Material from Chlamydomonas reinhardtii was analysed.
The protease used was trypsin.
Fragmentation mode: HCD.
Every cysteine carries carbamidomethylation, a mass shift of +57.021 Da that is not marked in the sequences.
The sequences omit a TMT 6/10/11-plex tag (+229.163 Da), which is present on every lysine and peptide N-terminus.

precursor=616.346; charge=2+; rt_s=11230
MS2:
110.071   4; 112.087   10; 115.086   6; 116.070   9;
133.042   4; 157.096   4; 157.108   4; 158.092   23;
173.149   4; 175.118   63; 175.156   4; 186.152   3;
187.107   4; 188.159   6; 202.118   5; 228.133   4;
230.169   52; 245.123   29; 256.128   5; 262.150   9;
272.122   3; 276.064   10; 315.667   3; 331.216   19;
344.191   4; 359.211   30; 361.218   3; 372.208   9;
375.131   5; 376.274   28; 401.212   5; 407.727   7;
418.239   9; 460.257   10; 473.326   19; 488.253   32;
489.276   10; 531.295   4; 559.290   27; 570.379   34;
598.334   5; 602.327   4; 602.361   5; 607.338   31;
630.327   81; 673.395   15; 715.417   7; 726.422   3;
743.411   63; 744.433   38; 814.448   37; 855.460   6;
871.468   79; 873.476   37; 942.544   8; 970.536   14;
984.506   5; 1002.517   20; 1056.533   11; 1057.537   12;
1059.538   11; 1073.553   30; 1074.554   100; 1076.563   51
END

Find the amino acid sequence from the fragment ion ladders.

Charge 2+ and m/z 616.346 put the neutral mass of the precursor at 1230.677 Da.

y ladder as read from the C-terminus, with water plus a proton (19.018) as the base:
y1 175.118: +156.100 = R
y2 262.150: +87.032 = S
y3 361.218: +99.068 = V
y4 418.239: +57.021 = G
y5 489.276: +71.037 = A
y6 602.361: +113.085 = L/I
y7 673.395: +71.034 = A
y8 744.433: +71.038 = A
y9 873.476: +129.043 = E
How far from the last y ion to MH+? 358.21 = E with the terminal +229.16

With a proton (1.007) as the starting point, the b ladder from the N-terminus reads:
b1 359.211: +358.204 = E with the terminal +229.16
b2 488.253: +129.042 = E
b3 559.290: +71.037 = A
b4 630.327: +71.037 = A
b5 743.411: +113.084 = L/I
b6 814.448: +71.037 = A
b7 871.468: +57.020 = G
b8 970.536: +99.068 = V
Last b ion to whole peptide (MH+, less water): 243.14 = possibly R + S

The spectrum is assigned to EEAALAGVSR, calculated mass 1230.677 Da. These steps cannot tell L from I.

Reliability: 99%
Peak annotations:
immonium R-NH3: 112.087
internal-GV: 157.096
y1-H2O: 157.108
y1-NH3: 158.092
y1: 175.118
internal-VS: 187.107
internal-AGV: 228.133
cleaved tag: 230.169
y2-NH3: 245.123
y2: 262.150
internal-EAA: 272.122
a1: 331.216
y3-NH3: 344.191
b1: 359.211
y3: 361.218
y4-NH3: 401.212
y4: 418.239
a2: 460.257
b2: 488.253
y5: 489.276
a3: 531.295
b3: 559.290
y6: 602.361
precursor-H2O²⁺: 607.338
b4: 630.327
y7: 673.395
a5: 715.417
y8-H2O: 726.422
b5: 743.411
y8: 744.433
b6: 814.448
y9-H2O: 855.460
b7: 871.468
y9: 873.476
a8: 942.544
b8: 970.536